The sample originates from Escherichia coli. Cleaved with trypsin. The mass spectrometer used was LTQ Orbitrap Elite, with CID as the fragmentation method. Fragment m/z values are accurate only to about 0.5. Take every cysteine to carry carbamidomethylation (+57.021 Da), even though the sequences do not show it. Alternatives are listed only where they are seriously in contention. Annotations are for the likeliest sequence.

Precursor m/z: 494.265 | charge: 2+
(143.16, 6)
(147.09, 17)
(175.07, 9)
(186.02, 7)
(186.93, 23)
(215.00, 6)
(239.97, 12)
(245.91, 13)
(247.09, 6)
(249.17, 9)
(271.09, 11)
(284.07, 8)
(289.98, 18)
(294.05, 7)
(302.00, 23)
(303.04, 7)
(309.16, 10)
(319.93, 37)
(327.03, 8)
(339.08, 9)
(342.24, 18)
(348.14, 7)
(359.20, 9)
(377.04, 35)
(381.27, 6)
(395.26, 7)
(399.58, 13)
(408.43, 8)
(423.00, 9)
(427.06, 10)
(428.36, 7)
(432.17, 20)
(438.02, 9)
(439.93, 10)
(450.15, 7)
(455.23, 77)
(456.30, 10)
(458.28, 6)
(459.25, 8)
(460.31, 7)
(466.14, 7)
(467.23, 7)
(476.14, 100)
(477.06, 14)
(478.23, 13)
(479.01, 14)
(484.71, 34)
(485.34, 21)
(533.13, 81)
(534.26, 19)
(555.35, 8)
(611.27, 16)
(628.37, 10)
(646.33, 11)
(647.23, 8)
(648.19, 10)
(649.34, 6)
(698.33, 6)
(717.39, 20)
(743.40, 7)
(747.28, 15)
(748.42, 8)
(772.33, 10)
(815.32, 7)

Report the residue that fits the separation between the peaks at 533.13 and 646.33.
Observed difference: 113.20. Matching residue: leucine or isoleucine (L/I). Residue mass: 113.08.

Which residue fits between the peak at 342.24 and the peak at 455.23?
That is a gap of 112.99, so it matches leucine or isoleucine (L/I) (residue mass 113.08).

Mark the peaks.
143.16 [b2], 175.07 [y1], 271.09 [b3], 289.98 [y2], 342.24 [b4], 359.20 [y7(2+) or y3-H2O], 377.04 [y3], 455.23 [b5], 456.30 [b5 M+1], 458.28 [y4-H2O], 476.14 [y4], 477.06 [y4 M+1], 485.34 [parent-H2O(2+)], 533.13 [y5], 534.26 [y5 M+1], 611.27 [b7], 628.37 [y6-H2O], 646.33 [y6], 698.33 [b8], 717.39 [y7]

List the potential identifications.
  AAQALGVSDR	almost certain, 99%

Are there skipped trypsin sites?
No.

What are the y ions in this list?
y1, y2, y3, y4, y5, y6 and y7.